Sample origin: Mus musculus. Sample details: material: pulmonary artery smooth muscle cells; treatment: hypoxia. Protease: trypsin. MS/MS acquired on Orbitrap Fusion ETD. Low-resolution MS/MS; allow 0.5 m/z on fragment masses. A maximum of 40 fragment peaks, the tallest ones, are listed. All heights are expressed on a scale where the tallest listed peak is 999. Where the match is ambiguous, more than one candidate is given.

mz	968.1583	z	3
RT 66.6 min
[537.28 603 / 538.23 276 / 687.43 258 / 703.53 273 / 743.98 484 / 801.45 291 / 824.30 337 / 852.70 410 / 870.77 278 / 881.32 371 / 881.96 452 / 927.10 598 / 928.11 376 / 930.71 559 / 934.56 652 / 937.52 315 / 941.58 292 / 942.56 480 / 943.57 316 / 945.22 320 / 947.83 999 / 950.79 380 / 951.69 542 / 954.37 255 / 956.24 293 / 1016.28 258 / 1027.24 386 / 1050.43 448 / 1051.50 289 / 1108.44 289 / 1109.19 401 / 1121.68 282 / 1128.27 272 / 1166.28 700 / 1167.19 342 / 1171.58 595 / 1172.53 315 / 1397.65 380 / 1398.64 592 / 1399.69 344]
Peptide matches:
1) LFSSHDYEAPQEITLGANKVIEGLDR (strong)
PTMs: none
Theoretical neutral mass: 2901.4509 Da
Source protein: Peptidyl-prolyl cis-trans isomerase FKBP10 (Fkbp10, Q61576)
Residues: 415-440
Order not shown by the fragments: L1-S3, S4-H5, E8-A9, P10-L15, G16-K19, V20-R26
Interpreted peaks: 687.43 -> b6; 801.45 -> y7; 852.70 -> y23(3+); 927.10 -> y17(2+); 930.71 -> b17(2+) or y25(3+); 1027.24 -> y19(2+); 1050.43 -> b9; 1108.44 -> y20(2+); 1166.28 -> y21(2+); 1171.58 -> y11; 1172.53 -> y11 M+1